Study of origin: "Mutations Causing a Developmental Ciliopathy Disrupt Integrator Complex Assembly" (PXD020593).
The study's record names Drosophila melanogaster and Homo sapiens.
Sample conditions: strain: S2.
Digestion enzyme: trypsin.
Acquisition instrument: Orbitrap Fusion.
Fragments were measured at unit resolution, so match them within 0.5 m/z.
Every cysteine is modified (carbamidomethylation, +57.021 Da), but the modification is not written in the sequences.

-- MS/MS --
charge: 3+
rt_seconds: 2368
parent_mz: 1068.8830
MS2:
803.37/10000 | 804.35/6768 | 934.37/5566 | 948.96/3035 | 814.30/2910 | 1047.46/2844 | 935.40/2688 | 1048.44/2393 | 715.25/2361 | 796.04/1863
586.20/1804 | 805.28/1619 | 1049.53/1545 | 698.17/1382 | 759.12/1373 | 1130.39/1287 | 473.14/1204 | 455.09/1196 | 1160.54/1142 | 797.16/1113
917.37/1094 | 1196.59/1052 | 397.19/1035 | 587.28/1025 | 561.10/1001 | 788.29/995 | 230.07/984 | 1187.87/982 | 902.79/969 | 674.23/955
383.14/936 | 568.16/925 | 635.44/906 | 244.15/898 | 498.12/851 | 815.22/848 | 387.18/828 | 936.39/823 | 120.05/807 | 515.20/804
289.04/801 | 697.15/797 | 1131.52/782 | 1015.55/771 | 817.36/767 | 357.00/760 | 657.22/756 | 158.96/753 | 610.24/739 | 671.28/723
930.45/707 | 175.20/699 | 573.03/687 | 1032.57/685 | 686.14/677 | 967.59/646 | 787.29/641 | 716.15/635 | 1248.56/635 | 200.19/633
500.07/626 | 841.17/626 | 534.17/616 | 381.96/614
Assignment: DAQTGLEVPTYAQLNQNNSLLMPATFVLR
Assignment confidence: fairly confident, 90%
Modifications: none
Chemical formula: C141H226N38O45S
Mass error: -0.4 ppm
Bonds covered: 13 of 28
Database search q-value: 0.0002
Residues the ladder does not order: D1-G5, P9-Y11, A12-S19, P23-A24, V27-L28
Peak assignments: 175.20 y1 +R | 387.18 y3 +VL | 534.17 y4 +F | 635.44 y5 +T | 803.37 y7 +PA | 934.37 y8 +M | 1047.46 y9 +L | 1160.54 y10 +L | 1015.55 y18++ | 1196.59 y21++ +PTY | 473.14 b5 | 586.20 b6 +L | 715.25 b7 +E | 814.30 b8 +V | 917.37 y8-NH3 | 455.09 b5-H2O | 568.16 b6-H2O | 697.15 b7-H2O | 698.17 b7-NH3 | 158.96 a2 | 120.05 imm(F) | 716.15 b7 isotope | 815.22 b8 isotope | 935.40 y8 isotope | 1048.44 y9 isotope